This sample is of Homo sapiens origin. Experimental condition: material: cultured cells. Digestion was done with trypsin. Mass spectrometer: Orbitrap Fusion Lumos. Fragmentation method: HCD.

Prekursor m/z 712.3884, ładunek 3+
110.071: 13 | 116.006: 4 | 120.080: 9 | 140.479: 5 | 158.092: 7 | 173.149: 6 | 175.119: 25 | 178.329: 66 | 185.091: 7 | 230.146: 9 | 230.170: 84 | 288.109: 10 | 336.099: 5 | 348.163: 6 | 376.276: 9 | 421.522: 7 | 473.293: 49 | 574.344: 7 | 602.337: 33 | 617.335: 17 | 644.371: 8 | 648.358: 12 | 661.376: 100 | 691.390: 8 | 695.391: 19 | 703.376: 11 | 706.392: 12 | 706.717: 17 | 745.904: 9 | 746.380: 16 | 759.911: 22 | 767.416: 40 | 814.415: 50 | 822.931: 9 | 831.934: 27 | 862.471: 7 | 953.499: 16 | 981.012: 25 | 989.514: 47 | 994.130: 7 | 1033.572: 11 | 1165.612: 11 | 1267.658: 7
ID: K[+229.1629]DEPDAFK[+229.1629]ELGTGNR
Probability correct: 85%
Not ruled out: n/a
Modified residues: a TMT 6/10/11-plex tag on K1 and a TMT 6/10/11-plex tag on K8
Backbone bonds with an ion: 6 of 14
From protein: Prolyl 4-hydroxylase subunit alpha-1 (P4HA1, P13674)
Peak assignments: F immonium (120.080) | y1-NH3 (158.092) | y1 (175.119) | tag ion (230.170) | b2 (473.293) | a3 (574.344) | b3 (602.337) | y6 (617.335) | y10^2+ (661.376) | b8^2+ (695.391) | parent-H2O^3+ (706.392) | parent-NH3^3+ (706.717) | y7 (746.380) | b9^2+ (759.911) | y12^2+ (767.416) | b5 (814.415) | y13-H2O^2+ (822.931) | y13^2+ (831.934) | b14^2+ (981.012)